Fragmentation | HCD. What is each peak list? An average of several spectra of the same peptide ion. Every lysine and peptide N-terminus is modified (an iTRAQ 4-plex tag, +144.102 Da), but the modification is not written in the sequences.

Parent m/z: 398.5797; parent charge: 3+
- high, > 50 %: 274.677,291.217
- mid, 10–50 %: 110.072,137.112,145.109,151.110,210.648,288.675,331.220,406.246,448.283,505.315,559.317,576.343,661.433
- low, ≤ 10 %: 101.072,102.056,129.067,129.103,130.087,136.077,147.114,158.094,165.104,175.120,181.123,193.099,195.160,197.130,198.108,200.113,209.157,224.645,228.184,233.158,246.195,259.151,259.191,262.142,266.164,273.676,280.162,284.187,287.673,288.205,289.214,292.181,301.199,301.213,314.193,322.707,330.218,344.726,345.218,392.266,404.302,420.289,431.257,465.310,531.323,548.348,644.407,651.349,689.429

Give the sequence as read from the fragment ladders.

From precursor m/z 398.5797 and charge 3+, the neutral mass comes to 1192.717 Da.

For the y series, read from the C-terminus and start from water plus a proton (19.018):
y1 291.217: +272.199 = K(+144.10)
y2 406.246: +115.029 = D
y3 505.315: +99.069 = V
From the last y ion up to MH+: 688.41 = an unassigned stretch

b series, N-terminal end first, starting from the mass of a proton (1.007):
b1 301.213: +300.206 = R with the terminal +144.10
b2 448.283: +147.070 = F
b3 576.343: +128.060 = Q
b4 689.429: +113.086 = L/I
Last b -> MH+ - H2O (whole peptide): 486.28 = an unassigned stretch

Assigned peptide RFQIVDK, theoretical mass 1192.717 Da. These steps cannot tell L from I.

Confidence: confident, 99%
Interpreted peaks:
291.217: y1
288.675: b3^2+
406.246: y2
576.343: b3
145.109: cleaved tag
505.315: y3
151.110: b1^2+
448.283: b2
559.317: b3-17
661.433: a4
548.348: a3
431.257: b2-17
280.162: b3-17^2+
345.218: b4^2+
689.429: b4
101.072: immonium Q
224.645: b2^2+
301.213: b1
420.289: a2